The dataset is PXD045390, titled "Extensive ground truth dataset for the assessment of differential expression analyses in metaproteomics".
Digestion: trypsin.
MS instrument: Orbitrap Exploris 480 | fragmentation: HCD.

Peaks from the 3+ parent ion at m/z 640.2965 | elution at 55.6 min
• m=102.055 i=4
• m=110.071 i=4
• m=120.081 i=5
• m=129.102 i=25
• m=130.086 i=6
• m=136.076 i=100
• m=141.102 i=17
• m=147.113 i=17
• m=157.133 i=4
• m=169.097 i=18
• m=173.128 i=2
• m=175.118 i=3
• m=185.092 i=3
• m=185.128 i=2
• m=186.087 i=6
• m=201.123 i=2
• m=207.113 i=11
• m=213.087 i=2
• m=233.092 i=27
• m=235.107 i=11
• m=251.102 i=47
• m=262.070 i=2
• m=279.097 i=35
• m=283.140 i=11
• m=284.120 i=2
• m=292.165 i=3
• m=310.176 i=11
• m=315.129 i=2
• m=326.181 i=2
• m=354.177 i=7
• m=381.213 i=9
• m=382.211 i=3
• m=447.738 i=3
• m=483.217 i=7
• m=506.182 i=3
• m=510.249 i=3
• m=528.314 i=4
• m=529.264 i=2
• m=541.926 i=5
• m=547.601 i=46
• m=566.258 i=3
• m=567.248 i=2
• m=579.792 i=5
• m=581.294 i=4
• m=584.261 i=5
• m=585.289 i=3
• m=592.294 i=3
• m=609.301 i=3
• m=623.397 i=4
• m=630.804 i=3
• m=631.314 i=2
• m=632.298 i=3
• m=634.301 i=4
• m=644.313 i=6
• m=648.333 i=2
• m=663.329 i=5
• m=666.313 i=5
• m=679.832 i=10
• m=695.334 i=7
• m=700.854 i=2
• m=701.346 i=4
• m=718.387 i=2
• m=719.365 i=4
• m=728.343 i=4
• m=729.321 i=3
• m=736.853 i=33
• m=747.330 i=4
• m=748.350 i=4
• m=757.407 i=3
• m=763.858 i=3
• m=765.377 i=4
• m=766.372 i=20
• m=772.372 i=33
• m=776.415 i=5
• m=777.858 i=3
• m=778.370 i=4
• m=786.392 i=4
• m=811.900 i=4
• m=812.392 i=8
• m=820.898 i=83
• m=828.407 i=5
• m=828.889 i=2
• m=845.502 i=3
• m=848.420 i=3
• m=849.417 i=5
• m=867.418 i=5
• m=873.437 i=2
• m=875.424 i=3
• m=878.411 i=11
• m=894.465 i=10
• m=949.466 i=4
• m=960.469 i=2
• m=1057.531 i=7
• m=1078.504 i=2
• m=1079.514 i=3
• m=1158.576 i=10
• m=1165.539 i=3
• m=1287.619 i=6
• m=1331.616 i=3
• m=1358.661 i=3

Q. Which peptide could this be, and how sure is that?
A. {"YDPANAETYKANAEAYK": "near certain, 99%"}

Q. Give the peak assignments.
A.
102.055 E immonium
129.102 y1-H2O
130.086 y1-NH3
136.076 Y immonium
141.102 int(PA-CO)
147.113 y1
169.097 int(PA)
185.092 int(DP-CO)
186.087 int(AN)
207.113 int(AY-CO)
213.087 int(DP)
235.107 int(AY)
251.102 a2
279.097 b2
283.140 int(PAN)
292.165 y2-H2O
310.176 y2
315.129 int(NAE)
354.177 int(PANA)
381.213 y3
447.738 y8++
483.217 int(PANAE)
529.264 y9++
547.601 y15+++
579.792 y10++
581.294 y5
634.301 precursor-H2O+++
644.313 y11++
679.832 y12++
695.334 y6
728.343 y13-NH3++
736.853 y13++
763.858 y14-NH3++
766.372 y7
772.372 y14++
811.900 y15-H2O++
812.392 y15-NH3++
820.898 y15++
878.411 y16++
894.465 y8
1057.531 y9
1158.576 y10
1287.619 y11
1358.661 y12